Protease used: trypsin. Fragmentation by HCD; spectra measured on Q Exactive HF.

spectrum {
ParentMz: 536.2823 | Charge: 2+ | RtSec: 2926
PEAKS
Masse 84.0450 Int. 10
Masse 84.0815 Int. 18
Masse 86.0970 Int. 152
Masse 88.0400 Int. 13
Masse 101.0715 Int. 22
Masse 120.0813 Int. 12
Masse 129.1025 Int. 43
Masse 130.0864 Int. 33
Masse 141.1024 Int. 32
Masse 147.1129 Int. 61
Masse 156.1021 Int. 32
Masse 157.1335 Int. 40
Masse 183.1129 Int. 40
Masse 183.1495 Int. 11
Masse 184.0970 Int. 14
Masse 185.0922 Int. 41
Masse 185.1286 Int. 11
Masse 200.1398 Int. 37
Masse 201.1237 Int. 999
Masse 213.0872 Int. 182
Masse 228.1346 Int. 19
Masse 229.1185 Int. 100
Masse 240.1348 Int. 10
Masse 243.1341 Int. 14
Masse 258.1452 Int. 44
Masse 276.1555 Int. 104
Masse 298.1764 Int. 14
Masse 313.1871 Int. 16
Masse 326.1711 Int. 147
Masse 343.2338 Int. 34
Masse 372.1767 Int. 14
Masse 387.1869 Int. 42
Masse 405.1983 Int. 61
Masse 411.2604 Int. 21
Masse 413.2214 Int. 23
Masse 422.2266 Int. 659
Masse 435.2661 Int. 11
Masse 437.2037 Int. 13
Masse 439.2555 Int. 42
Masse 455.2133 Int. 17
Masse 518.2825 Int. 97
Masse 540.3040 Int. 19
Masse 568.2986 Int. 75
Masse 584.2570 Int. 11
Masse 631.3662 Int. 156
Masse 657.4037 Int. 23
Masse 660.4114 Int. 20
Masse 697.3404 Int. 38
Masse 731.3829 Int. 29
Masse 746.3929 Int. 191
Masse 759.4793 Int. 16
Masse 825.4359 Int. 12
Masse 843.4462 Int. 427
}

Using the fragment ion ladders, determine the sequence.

The precursor has m/z 536.2823 and charge 2+, which gives a neutral mass of 1070.550 Da.

y ladder, starting at 19.018 for water plus a proton, read from the C-terminus:
y1 147.1129: +128.0951 = K
y2 276.1555: +129.0426 = E
y3 405.1983: +129.0428 = E
y4 518.2825: +113.0842 = L/I
y5 631.3662: +113.0837 = L/I
y6 746.3929: +115.0267 = D
y7 843.4462: +97.0533 = P
Remainder from the last y ion to MH+: 228.11 = tentatively D + L/I, or E + V, or M + P, order unknown

b series | from N-terminus | start H+ (1.007):
b2 229.1185: +228.1112 = tentatively D + L/I, or E + V, or M + P, order unknown
b3 326.1711: +97.0526 = P

Sequence with mass gaps: [228.1112]PDLLEEK. Each L may be isoleucine.

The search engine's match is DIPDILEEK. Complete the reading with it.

228.1112 Da is DI, whose residues add up to 228.111.
Whole peptide: calculated 1070.550 Da, measured 1070.550.

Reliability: 99%
Labelled peaks: 84.0450 imm(E-18), 84.0815 imm(K-17), 86.0970 imm(L/I), 88.0400 a1, 129.1025 y1-18, 130.0864 y1-17, 147.1129 y1, 185.0922 int(PD-28), 201.1237 a2, 213.0872 int(PD), 229.1185 b2, 243.1341 int(LE), 258.1452 y2-18, 276.1555 y2, 298.1764 a3, 326.1711 b3, 372.1767 int(LEE), 387.1869 y3-18, 405.1983 y3, 413.2214 y7-18(2+), 422.2266 y7(2+), 439.2555 int(IPDI), 518.2825 y4, 568.2986 int(PDILE), 631.3662 y5, 697.3404 int(PDILEE), 746.3929 y6, 825.4359 y7-18, 843.4462 y7